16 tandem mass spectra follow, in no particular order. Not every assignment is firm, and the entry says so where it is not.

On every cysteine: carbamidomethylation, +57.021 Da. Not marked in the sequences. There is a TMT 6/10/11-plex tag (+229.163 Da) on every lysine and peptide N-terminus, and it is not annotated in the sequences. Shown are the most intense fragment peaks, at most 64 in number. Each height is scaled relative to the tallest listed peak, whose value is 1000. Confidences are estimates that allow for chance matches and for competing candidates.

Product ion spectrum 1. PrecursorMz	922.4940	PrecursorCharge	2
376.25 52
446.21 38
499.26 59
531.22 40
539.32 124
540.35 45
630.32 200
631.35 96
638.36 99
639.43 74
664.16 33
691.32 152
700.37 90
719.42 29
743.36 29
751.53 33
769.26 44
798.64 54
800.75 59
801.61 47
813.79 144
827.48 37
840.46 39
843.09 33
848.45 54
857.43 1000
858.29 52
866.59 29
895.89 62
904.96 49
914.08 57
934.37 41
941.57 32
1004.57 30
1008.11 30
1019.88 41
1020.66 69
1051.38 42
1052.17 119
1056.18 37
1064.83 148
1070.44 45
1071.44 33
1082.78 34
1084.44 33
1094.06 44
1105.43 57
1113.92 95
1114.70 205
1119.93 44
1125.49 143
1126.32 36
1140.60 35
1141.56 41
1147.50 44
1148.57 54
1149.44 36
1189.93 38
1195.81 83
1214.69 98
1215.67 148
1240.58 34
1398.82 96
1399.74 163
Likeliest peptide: GEDVPLTEQTVSQVL, probable, 85%; alternatively other, outside chance, 15%
Calculated monoisotopic mass: 1842.9778 Da
Precursor error: -2.3 ppm
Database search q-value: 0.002
Fragment annotation: y4 (446.21), y9 (1004.57), y11 (1214.69), b3 (531.22), b4 (630.32), b6 (840.46), b7 (941.57), b8 (1070.44), b11 (1398.82), b4+i (631.35), b8+i (1071.44)

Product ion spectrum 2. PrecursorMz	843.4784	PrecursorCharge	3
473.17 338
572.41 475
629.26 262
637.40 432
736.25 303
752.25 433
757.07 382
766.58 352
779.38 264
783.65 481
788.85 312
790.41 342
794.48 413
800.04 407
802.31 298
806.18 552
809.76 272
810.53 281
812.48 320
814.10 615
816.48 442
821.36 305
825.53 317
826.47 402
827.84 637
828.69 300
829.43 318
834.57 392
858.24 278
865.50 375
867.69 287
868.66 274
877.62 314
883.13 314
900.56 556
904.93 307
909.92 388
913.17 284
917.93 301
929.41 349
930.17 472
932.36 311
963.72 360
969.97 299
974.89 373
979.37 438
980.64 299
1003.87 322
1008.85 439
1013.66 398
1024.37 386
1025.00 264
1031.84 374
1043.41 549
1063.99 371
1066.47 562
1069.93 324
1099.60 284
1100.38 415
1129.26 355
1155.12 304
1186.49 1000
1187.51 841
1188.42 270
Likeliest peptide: TIGQSLAILEYLEETRPIPR, secure, 99%
Calculated monoisotopic mass: 2527.4213 Da
Precursor error: -3.1 ppm
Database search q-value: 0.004
Fragment annotation: y10²⁺ (637.40), y18²⁺ (1043.41), y19²⁺ (1099.60), b4 (629.26), b6 (829.43), b7 (900.56), b8 (1013.66), b12²⁺ (766.58), b16²⁺ (1024.37), b18²⁺ (1129.26), y8-NH3 (980.64)

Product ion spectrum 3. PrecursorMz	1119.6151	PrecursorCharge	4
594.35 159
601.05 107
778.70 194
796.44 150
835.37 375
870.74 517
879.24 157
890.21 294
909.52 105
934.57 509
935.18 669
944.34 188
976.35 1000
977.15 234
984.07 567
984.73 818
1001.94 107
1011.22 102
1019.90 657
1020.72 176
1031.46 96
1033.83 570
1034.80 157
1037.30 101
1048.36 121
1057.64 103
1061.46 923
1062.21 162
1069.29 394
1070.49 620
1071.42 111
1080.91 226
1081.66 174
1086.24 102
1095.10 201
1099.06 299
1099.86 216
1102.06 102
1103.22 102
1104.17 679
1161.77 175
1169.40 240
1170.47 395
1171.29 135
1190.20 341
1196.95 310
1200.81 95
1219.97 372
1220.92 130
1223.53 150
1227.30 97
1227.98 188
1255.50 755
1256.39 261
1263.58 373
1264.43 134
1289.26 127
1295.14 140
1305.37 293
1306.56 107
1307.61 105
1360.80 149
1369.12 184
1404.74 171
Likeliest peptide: QSKPVTTPEEIAQVATISAN[Deamidated]GDKDIGNIISDAM[Oxidation]K, uncertain, 55%; alternatively QSKPVTTPEEIAQVATISANGDKDIGNIISDAM[Oxidation]K isolated at M+1, outside chance, 25%; alternatively QSKPVTTPEEIAQVATISANGDKDIGN[Deamidated]IISDAM[Oxidation]K, outside chance, 5%; alternatively other, outside chance, 15%
Fragment annotation, assuming the first: y3 (594.35), y5 (796.44), y6 (909.52), y12²⁺ (890.21), y15²⁺ (1033.83), y16²⁺ (1069.29), y18²⁺ (1169.40), y19²⁺ (1219.97), y20²⁺ (1255.50), y22²⁺ (1369.12), b7 (1200.81), b7²⁺ (601.05), b10²⁺ (778.70), b11²⁺ (835.37), b12²⁺ (870.74), b13²⁺ (934.57), b14²⁺ (984.07), b15²⁺ (1019.90), b16²⁺ (1070.49), b18²⁺ (1170.47), b20²⁺ (1263.58), b6-H2O (1081.66), y11-NH3 or y23²⁺ (1404.74)

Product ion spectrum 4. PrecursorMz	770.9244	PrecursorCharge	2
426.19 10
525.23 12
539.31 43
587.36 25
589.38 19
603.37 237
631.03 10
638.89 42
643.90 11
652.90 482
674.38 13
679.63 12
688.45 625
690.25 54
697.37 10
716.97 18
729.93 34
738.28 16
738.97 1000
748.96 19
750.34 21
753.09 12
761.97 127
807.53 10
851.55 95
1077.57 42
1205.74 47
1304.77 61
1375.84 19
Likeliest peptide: KYTPEQVAM[Oxidation], secure, 99%
Calculated monoisotopic mass: 1539.8373 Da
Precursor error: -2.0 ppm
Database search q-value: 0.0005
Fragment annotation: y6 (690.25), b1 (587.36), b2 (750.34), b3 (851.55), b5 (1077.57), b5²⁺ (539.31), b6 (1205.74), b6²⁺ (603.37), b7 (1304.77), b7²⁺ (652.90), b8 (1375.84), b8²⁺ (688.45), precursor-H2O²⁺ (761.97)

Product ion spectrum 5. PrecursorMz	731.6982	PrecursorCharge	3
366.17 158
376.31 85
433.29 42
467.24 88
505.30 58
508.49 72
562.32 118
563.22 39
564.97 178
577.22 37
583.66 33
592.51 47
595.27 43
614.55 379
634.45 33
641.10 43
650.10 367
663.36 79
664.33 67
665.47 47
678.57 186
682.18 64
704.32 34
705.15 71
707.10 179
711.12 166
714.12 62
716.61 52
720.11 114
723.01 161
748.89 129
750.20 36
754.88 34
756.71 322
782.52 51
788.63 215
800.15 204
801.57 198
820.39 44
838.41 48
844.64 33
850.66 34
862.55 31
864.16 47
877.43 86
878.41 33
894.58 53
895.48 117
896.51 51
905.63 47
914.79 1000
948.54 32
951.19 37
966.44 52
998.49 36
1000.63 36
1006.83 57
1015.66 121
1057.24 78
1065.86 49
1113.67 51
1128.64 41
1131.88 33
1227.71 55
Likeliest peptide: QVADEGDALVAGGVSQTPSY, probable, 90%
Calculated monoisotopic mass: 2192.0800 Da
Precursor error: -3.3 ppm
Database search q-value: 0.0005
Fragment annotation: y3 (366.17), y4 (467.24), y5 (595.27), y8 (838.41), y9 (895.48), y10 (966.44), b8 (1015.66), b9 (1128.64), b9²⁺ (564.97), b10 (1227.71), b10²⁺ (614.55), b11²⁺ (650.10), b12²⁺ (678.57), b13²⁺ (707.10), b14²⁺ (756.71), b15²⁺ (800.15), b16²⁺ (864.16), b17²⁺ (914.79), y8-H2O (820.39), y9-H2O (877.43), y9+i (896.51)

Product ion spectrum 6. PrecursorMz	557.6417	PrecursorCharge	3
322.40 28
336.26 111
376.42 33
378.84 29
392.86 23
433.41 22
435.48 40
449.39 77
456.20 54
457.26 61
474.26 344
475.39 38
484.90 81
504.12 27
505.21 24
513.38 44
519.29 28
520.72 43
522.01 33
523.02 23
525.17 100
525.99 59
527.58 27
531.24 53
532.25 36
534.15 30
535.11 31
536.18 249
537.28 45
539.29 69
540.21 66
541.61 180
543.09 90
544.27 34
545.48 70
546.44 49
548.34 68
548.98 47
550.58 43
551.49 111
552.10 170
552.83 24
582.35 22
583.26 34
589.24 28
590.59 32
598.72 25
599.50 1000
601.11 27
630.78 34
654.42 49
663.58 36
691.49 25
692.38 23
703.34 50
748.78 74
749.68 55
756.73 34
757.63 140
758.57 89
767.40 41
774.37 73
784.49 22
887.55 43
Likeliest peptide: GRVEIIANDQGNR, secure, 99%
Calculated monoisotopic mass: 1669.9063 Da
Precursor error: -1.8 ppm
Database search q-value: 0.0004
Fragment annotation: y4 (474.26), y5 (589.24), y6 (703.34), y7 (774.37), y8 (887.55), b4²⁺ (336.26), b5 (784.49), b7²⁺ (484.90), b8²⁺ (541.61), b9²⁺ (599.50), precursor-H2O³⁺ (552.10), y4+i (475.39)

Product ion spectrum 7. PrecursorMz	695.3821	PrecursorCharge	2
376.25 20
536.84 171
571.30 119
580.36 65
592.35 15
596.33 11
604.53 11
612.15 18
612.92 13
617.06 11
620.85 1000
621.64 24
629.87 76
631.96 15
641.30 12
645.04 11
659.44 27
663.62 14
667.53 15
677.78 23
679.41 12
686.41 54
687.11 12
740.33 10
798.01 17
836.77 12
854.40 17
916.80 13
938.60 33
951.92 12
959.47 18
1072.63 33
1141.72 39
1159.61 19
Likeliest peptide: GCIVDANLSVL, probable, 90%
Calculated monoisotopic mass: 1388.7536 Da
Precursor error: -2.9 ppm
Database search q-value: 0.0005
Fragment annotation: b4 (659.44), b8 (1072.63), b9-H2O (1141.72), precursor-H2O²⁺ (686.41)

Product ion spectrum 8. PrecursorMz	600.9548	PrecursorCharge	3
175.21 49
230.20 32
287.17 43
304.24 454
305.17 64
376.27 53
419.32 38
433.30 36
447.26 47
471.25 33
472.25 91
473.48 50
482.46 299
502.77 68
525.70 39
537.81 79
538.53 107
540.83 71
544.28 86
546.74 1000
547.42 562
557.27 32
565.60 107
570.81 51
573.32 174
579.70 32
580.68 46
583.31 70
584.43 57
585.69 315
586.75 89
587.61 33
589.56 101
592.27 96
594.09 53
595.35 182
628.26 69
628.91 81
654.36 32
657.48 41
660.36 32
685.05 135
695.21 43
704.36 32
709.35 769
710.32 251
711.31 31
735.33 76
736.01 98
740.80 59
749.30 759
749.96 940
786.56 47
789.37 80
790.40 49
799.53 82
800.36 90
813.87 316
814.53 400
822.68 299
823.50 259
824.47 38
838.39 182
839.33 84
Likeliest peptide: GCFDEFNRLEER, secure, 99%
Calculated monoisotopic mass: 1799.8464 Da
Precursor error: -2.1 ppm
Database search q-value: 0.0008
Fragment annotation: y1 (175.21), y2 (304.24), y3 (433.30), y7²⁺ (482.46), y8²⁺ (546.74), b2 (447.26), b4 (709.35), b5 (838.39), b9²⁺ (685.05), b10²⁺ (749.30), b11²⁺ (813.87), a2 (419.32), b4+i (710.32), b5+i (839.33)

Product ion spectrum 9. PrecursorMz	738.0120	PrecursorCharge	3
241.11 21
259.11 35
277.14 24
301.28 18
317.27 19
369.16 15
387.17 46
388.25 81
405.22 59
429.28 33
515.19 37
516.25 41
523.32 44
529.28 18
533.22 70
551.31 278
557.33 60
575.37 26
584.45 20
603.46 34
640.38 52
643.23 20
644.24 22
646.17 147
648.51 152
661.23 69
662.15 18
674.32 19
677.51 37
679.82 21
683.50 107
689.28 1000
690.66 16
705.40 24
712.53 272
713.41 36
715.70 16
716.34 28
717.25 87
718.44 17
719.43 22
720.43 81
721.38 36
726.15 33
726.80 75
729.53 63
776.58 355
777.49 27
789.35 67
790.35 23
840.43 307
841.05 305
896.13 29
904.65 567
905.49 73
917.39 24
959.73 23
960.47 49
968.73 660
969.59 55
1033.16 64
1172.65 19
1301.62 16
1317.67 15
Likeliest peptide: AACEQLHQQQQQQQEE, secure, 99%
Calculated monoisotopic mass: 2211.0177 Da
Precursor error: -1.6 ppm
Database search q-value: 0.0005
Fragment annotation: y2 (277.14), y3 (405.22), y4 (533.22), y7 (917.39), y13²⁺ (841.05), b1 (301.28), b9²⁺ (648.51), b12²⁺ (840.43), b13²⁺ (904.65), b14²⁺ (968.73), b15²⁺ (1033.16), y2-H2O (259.11), y3-H2O (387.17), y3-NH3 (388.25), y4-NH3 (516.25), b8-H2O²⁺ (575.37), b10²⁺ or y11²⁺ (712.53), y12²⁺ or b11²⁺ (776.58)

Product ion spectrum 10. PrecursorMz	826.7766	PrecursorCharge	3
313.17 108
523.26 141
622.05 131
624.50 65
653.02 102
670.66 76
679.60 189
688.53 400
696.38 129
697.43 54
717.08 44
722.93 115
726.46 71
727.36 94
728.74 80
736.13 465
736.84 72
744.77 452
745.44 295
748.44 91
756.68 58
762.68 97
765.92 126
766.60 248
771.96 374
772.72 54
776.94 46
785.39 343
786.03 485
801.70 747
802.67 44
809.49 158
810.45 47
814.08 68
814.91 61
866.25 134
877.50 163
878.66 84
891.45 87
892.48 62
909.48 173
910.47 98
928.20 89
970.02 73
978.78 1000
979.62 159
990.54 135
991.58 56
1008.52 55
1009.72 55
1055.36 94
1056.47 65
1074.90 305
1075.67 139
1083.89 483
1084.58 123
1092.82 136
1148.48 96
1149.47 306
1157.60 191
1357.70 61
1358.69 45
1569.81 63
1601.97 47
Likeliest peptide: LPDSVTFEEGALIEPLSVGIY, uncertain, 60%; alternatively other, uncertain, 40%
Fragment annotation: y7 (748.44), y8 (877.50), y9 (990.54), b10²⁺ (653.02), b11²⁺ (688.53), b12²⁺ (744.77), b13 (1601.97), b13²⁺ (801.70), b14²⁺ (866.25), b19²⁺ (1092.82), b20²⁺ (1149.47), b11-H2O (1357.70), b11-H2O²⁺ (679.60), b12-H2O²⁺ (736.13), b18-H2O²⁺ (1055.36), b19-H2O²⁺ (1083.89), y8+i (878.66), y9+i (991.58), b11-H2O+i (1358.69)

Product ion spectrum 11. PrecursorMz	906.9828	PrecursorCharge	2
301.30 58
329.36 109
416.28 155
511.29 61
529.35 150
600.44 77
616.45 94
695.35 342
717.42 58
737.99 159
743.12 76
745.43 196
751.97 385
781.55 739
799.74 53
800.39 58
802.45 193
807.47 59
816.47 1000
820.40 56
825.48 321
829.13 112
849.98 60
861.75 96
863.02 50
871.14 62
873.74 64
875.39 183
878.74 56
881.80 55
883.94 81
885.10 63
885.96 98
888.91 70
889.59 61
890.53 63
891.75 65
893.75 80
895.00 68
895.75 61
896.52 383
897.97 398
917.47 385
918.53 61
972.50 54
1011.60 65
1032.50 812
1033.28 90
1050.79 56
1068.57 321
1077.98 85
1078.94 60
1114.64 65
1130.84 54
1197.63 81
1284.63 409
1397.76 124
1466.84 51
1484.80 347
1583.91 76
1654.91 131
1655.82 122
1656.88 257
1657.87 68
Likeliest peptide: VSISEGDDKIEY, secure, 99%
Calculated monoisotopic mass: 1811.9559 Da
Precursor error: -2.7 ppm
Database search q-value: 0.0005
Fragment annotation: y4 (781.55), y5 (896.52), y6 (1011.60), y7 (1068.57), y8 (1197.63), y9 (1284.63), y10 (1397.76), y11 (1484.80), b1 (329.36), b2 (416.28), b3 (529.35), b4 (616.45), b5 (745.43), b6 (802.45), b7 (917.47), b8 (1032.50), b9²⁺ (695.35), b10²⁺ (751.97), b11²⁺ (816.47), y11-H2O (1466.84), b3-H2O (511.29), a1 (301.30), a5 (717.42), a7 (889.59), precursor-H2O²⁺ (897.97), b7+i (918.53)

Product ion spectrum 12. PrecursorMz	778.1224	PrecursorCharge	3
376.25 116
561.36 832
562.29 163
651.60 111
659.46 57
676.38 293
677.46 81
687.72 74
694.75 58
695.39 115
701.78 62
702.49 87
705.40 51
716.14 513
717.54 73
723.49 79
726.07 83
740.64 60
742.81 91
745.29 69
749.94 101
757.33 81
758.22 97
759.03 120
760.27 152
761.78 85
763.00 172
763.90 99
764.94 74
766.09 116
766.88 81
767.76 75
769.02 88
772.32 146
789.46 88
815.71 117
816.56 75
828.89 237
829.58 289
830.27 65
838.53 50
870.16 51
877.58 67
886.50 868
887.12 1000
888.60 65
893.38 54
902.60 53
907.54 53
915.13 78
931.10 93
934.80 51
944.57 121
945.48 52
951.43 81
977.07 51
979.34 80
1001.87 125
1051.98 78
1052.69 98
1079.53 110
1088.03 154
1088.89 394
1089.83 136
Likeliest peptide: TIEELEKELLN[Deamidated]GQK, secure, 98%
Calculated monoisotopic mass: 2331.3506 Da
Precursor error: -2.2 ppm
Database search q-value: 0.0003
Fragment annotation: y1 (376.25), y3 (561.36), y4 (676.38), y5 (789.46), y6 (902.60), y8²⁺ (695.39), y13²⁺ (1001.87), b4 (702.49), b6 (944.57), b7²⁺ (651.60), b8²⁺ (716.14), b10²⁺ (828.89), b11²⁺ (886.50), b12²⁺ (915.13), b11-H2O²⁺ (877.58), y3+i (562.29), y4+i (677.46), b6+i (945.48)

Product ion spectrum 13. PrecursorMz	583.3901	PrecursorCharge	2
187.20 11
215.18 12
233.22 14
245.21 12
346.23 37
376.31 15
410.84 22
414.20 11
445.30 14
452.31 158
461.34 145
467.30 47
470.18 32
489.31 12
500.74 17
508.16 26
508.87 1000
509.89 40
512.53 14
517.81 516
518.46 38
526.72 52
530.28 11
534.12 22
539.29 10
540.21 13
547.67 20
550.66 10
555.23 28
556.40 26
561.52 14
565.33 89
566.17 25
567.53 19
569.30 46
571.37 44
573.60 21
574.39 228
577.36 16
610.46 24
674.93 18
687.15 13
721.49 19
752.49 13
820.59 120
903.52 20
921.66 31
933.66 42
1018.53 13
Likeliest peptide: LAPPLVTLL, favoured, 70%; alternatively other, outside chance, 30%
Fragment annotation: y3 (346.23), b6 (820.59), b7 (921.66), b7-H2O (903.52), precursor-H2O²⁺ (574.39)

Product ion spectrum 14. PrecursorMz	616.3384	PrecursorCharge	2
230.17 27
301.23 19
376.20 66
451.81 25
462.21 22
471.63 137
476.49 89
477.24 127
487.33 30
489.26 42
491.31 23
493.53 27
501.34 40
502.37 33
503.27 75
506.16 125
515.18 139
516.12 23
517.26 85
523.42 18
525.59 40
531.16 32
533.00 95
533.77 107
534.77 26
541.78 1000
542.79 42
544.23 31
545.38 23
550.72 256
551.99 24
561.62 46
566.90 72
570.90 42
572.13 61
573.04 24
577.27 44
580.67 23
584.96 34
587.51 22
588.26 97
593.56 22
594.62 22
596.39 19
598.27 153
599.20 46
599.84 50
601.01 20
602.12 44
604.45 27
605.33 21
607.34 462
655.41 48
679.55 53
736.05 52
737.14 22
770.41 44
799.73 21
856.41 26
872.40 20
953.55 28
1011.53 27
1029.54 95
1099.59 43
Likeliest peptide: VAAALDDGSAL, favoured, 75%; alternatively other, outside chance, 25%
Fragment annotation: y5 (462.21), y6 (577.27), b5 (655.41), b6 (770.41), b9 (1029.54), b9-H2O (1011.53), a1 (301.23), precursor-H2O²⁺ (607.34)

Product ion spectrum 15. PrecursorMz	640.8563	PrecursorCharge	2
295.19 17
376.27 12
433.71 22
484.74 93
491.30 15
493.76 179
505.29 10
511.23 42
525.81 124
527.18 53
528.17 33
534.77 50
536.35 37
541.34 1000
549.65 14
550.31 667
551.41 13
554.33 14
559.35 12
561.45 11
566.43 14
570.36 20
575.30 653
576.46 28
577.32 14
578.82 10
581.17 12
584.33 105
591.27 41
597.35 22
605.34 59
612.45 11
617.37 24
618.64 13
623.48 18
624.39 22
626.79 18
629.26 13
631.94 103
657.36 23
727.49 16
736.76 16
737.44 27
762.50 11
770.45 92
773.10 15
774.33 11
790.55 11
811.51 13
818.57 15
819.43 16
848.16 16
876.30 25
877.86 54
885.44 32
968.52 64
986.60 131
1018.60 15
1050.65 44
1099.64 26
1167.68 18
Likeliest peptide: QWLIDTLY, probable, 85%; alternatively other, outside chance, 15%
Calculated monoisotopic mass: 1279.7015 Da
Precursor error: -2.7 ppm
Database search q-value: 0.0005
Fragment annotation: y4 (511.23), y5 (624.39), y6 (737.44), b3 (657.36), b4 (770.45), b5 (885.44), b6 (986.60), b7 (1099.64), b2-NH3 (527.18), b6-H2O (968.52), precursor-H2O²⁺ (631.94)

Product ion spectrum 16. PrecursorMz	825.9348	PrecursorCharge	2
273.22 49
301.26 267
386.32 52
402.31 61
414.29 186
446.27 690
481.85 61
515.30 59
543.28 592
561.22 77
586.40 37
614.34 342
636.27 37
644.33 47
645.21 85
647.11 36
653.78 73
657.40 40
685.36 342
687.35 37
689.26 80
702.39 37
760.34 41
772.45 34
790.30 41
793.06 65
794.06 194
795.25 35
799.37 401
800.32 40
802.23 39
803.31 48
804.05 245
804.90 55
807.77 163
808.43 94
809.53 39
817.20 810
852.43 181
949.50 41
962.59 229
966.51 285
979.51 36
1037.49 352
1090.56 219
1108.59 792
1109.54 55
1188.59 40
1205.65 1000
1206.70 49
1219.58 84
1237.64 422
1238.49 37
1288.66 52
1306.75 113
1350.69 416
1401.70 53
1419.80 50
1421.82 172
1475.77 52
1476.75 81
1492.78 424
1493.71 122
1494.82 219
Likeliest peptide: ALEAANYQDTIGR, secure, 99%
Calculated monoisotopic mass: 1649.8576 Da
Precursor error: -1.5 ppm
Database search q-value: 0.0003
Fragment annotation: y4 (446.27), y5 (561.22), y6 (689.26), y7 (852.43), y8 (966.51), y9 (1037.49), y10 (1108.59), y11 (1237.64), y12 (1350.69), b1 (301.26), b2 (414.29), b3 (543.28), b4 (614.34), b5 (685.36), b6 (799.37), b7 (962.59), b8 (1090.56), b9 (1205.65), b10 (1306.75), b11 (1419.80), b12 (1476.75), y8-NH3 (949.50), y11-H2O (1219.58), b9-NH3 (1188.59), b10-H2O (1288.66), b11-H2O (1401.70), a1 (273.22), a2 (386.32), a3 (515.30), a4 (586.40), a5 (657.40), precursor-H2O²⁺ (817.20), b6+i (800.32), y10+i (1109.54), b9+i (1206.70), y11+i (1238.49)

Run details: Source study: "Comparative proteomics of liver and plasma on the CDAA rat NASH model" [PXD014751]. The sample was obtained from Rattus norvegicus. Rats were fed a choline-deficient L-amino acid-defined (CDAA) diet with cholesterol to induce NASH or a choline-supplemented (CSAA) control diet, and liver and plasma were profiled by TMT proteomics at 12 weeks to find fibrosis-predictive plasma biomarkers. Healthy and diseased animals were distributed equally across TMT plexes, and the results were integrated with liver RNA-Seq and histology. Liver homogenised, or plasma depleted of six abundant proteins; SDS denaturation, TCEP/iodoacetamide, acetone precipitation, trypsin/LysC digest, TMT labelling, high-pH reversed-phase fractionation into 8 fractions; nanoLC C18 75 cm, Orbitrap Fusion Lumos SPS-MS3. Experimental condition: strain: Han Wistar (RjHan:WI); time: 12 weeks on diet; diet: CDAA and CSAA animals mixed in one TMT plex. For digestion, trypsin was used. Acquisition: CID on Orbitrap Fusion Lumos. Expect fragment mass errors of up to 0.5 m/z.